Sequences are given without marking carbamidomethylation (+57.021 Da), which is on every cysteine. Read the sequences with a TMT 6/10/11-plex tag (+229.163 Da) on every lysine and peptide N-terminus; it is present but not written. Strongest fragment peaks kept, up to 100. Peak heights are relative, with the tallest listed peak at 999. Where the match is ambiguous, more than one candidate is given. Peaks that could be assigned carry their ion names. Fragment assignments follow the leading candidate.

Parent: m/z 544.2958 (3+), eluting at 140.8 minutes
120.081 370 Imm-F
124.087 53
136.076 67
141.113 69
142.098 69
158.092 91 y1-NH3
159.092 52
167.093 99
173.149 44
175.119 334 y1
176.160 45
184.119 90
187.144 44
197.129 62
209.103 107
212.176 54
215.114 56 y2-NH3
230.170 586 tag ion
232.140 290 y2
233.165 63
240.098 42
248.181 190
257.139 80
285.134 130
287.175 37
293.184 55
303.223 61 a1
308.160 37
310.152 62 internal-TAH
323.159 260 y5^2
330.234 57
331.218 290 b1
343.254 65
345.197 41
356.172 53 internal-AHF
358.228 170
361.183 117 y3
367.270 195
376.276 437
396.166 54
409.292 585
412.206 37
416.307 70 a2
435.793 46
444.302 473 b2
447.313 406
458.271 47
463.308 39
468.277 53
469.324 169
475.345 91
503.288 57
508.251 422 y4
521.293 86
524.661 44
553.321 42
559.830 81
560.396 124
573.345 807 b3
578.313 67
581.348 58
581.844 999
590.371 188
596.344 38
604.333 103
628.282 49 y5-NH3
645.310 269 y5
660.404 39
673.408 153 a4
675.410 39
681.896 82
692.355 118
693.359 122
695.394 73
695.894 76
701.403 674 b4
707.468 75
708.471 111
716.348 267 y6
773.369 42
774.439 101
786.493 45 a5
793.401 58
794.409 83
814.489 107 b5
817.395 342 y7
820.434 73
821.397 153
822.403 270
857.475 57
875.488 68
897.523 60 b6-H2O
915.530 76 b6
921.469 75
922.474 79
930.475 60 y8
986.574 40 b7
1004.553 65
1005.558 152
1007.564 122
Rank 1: TLEQITAHFEGR
Confidence: confident
PTMs: only the fixed ones; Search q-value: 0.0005; Taxon: Homo sapiens; Observed mass: 1629.866 Da; Residues whose order the peaks leave open: none

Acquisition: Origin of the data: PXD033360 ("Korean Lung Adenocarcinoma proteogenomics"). Sample organism: Homo sapiens. Sample conditions: material: lung tissue; clinical group: never-smoker lung adenocarcinoma without EGFR or ALK alteration; extract: tryptic peptides, high-pH reversed-phase fraction, global proteome; fraction: 2. Protein cleavage by trypsin. The instrument was Q Exactive, and the fragmentation method was HCD.